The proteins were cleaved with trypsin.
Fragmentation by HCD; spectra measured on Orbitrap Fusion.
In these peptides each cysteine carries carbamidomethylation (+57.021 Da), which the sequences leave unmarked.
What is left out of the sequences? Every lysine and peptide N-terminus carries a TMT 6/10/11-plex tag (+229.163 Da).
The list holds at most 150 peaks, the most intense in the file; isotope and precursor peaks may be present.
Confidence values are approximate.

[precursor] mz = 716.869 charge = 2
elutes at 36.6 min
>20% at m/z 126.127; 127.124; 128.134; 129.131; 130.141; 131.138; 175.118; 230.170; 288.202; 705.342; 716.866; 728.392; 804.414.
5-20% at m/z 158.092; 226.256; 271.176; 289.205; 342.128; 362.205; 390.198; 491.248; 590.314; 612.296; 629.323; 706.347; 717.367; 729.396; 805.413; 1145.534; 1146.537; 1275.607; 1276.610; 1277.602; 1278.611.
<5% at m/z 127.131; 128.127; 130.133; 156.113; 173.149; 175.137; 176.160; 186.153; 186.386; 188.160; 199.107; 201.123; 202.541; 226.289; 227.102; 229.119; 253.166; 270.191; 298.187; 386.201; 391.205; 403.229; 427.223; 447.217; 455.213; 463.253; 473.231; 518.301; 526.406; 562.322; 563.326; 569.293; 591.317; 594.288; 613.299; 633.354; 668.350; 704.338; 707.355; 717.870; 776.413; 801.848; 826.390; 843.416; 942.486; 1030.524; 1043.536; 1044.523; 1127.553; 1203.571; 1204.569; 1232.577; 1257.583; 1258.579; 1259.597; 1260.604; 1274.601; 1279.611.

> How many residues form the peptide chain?
It contains 10 residues.

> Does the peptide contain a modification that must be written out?
No modification to report.

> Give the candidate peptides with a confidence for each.
CTVDVPEDLR
Assignment confidence: 99%

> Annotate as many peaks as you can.
tag reporter at 126.127; tag reporter at 127.124; tag reporter at 127.131; tag reporter at 128.127; tag reporter at 128.134; tag reporter at 129.131; tag reporter at 130.133; tag reporter at 130.141; tag reporter at 131.138; y1-17 at 158.092; y1 at 175.118; int(PE-28) at 199.107; int(TV) at 201.123; int(PE) at 227.102; int(DL) at 229.119; tag ion at 230.170; y2-18 at 270.191; y2-17 at 271.176; y2 at 288.202; y2 M+1 at 289.205; int(PED) at 342.128; a1 at 362.205; y3-17 at 386.201; b1 at 390.198; b1 M+1 at 391.205; y3 at 403.229; int(PEDL) at 455.213; a2 at 463.253; b2 at 491.248; a3 at 562.322; a3 M+1 at 563.326; b3 at 590.314; b3 M+1 at 591.317; y5-17 at 612.296; y5-17 M+1 at 613.299; y5 at 629.323; b4 at 705.342; b4 M+1 at 706.347; b4 M+2 at 707.355; precursor(2+) at 716.866; precursor(2+) M+1 at 717.367; precursor(2+) M+2 at 717.870; y6 at 728.392; y6 M+1 at 729.396; a5 at 776.413; b5 at 804.414; b5 M+1 at 805.413; y7-17 at 826.390; y7 at 843.416; y8 at 942.486; y9 at 1043.536; b8 at 1145.534; b8 M+1 at 1146.537

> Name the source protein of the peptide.
RNA-binding protein FXR1 (FXR1, P51114), residues 129 to 138.

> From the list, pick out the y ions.
y1, y2, y3, y5, y6, y7, y8 and y9.